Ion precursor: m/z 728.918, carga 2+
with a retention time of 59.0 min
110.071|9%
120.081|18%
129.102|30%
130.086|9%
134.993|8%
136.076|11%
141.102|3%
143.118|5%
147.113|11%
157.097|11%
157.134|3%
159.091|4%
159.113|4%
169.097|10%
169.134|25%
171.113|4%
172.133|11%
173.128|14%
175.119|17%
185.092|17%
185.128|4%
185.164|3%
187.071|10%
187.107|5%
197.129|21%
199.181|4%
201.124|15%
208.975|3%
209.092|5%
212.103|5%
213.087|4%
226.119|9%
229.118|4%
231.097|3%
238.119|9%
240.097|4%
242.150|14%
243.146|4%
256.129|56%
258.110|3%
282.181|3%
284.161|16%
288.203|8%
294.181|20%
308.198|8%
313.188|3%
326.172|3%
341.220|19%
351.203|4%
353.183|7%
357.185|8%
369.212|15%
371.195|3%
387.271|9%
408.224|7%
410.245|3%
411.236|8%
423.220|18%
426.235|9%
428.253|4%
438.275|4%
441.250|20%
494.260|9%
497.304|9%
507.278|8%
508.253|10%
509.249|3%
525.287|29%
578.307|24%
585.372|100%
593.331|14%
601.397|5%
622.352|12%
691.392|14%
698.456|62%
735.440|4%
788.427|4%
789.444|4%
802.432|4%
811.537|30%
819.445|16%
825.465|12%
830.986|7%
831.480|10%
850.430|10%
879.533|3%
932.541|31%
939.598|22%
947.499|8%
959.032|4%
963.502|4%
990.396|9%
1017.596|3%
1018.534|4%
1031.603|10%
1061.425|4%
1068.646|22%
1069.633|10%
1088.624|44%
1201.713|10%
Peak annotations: 147.113 y1+; 294.181 y2+; 441.250 y3+; 578.307 y4+; 691.392 y5+; 819.445 y6+; 932.541 y7+; 1031.603 y8+; 1088.624 y9+; 1201.713 y10+; 185.092 b2+; 256.129 b3+; 369.212 b4+; 426.235 b5+; 879.533 b9+; 129.102 y1-H2O+; 130.086 y1-NH3+; 238.119 b3-H2O+; 351.203 b4-H2O+; 408.224 b5-H2O+; 157.097 a2+; 341.220 a4+; 242.150 internal ALG; 282.181 internal PAL; 110.071 Imm-H; 120.081 Imm-F
Ranked matches: {"SPALGVLQLHFFK": "99%"}
Mods: none; Explained intensity: 36%; Source protein: tRNA wybutosine-synthesizing protein 4 (LCMT2, O60294); Protein positions: 441-453; Order not fixed by the main ion series: S1-P2

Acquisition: Source species: Homo sapiens. Tandem mass spectra were obtained by HCD.